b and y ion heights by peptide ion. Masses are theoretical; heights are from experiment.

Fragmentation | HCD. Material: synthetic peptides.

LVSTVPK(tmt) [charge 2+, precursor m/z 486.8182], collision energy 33
213.160[16] "b2+"; 300.192[2] "b3+"; 376.276[6] "y1+"; 401.239[3] "b4+"
473.328[100] "y2+"; 572.397[4] "y3+"; 673.445[3] "y4+"; 760.477[14] "y5+"

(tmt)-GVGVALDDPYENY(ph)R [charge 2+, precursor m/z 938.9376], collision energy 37
175.119[25] "y1+"; 287.192[25] "b1+"; 386.260[22] "b2+"; 418.149[8] "y2+"
443.282[29] "b3+"; 532.192[13] "y3+"; 542.350[30] "b4+"; 613.387[26] "b5+"
661.234[2] "y4+"; 726.471[8] "b6+"; 841.498[16] "b7+"; 921.350[100] "y6+"
956.525[48] "b8+"; 1036.377[8] "y7+"; 1151.404[3] "y8+"; 1264.488[2] "y9+"
1335.525[2] "y10+"

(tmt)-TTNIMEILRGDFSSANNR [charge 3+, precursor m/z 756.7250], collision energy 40
175.119[89] "y1+"; 331.218[22] "b1+"; 403.205[11] "y3+"; 432.266[8] "b2+"
474.242[10] "y4+"; 546.308[82] "b3+"; 561.274[16] "y5+"; 562.266[6] "y10++"
648.306[19] "y6+"; 651.376[13] "b9++"; 659.393[100] "b4+"; 675.350[28] "y12++"
737.400[56] "b11++"; 790.433[43] "b5+"; 795.374[84] "y7+"; 861.933[6] "y15++"
897.966[16] "b14++"; 910.401[9] "y8+"; 919.476[74] "b6+"; 967.423[47] "y9+"
1032.560[15] "b7+"; 1047.528[13] "b17++"

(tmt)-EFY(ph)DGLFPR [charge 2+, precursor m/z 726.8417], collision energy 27
175.119[13] "y1+"; 272.172[79] "y2+"; 359.213[22] "b1+"; 419.240[27] "y3+"
532.324[7] "y4+"; 589.346[100] "y5+"; 864.338[67] "b4+"; 921.359[9] "b5+"
1034.443[23] "b6+"; 1094.471[11] "y8+"; 1181.512[40] "b7+"

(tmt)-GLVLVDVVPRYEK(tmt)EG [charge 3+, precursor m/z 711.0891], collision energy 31
287.192[2] "b1+"; 400.276[5] "b2+"; 499.344[7] "b3+"; 554.303[6] "y7++"
562.340[3] "y3+"; 603.838[1] "y8++"; 612.428[7] "b4+"; 639.411[3] "b10++"
653.372[100] "y9++"; 691.382[2] "y4+"; 760.420[2] "y11++"; 785.464[2] "b12++"
816.962[4] "y12++"; 826.524[43] "b6+"; 854.446[3] "y5+"; 866.496[5] "y13++"
923.038[2] "y14++"; 925.592[4] "b7+"; 1024.660[4] "b8+"; 1107.600[2] "y7+"

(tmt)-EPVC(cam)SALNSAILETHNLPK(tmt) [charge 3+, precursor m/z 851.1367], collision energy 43
359.213[29] "b1+"; 376.276[24] "y1+"; 419.261[3] "y5++"; 456.266[5] "b2+"
473.328[100] "y2+"; 555.334[19] "b3+"; 586.413[17] "y3+"; 700.456[16] "y4+"
715.365[10] "b4+"; 802.397[12] "b5+"; 837.514[6] "y5+"; 873.434[35] "b6+"
938.562[4] "y6+"; 986.518[17] "b7+"; 1067.605[3] "y7+"; 1100.561[5] "b8+"
1187.593[5] "b9+"; 1258.630[9] "b10+"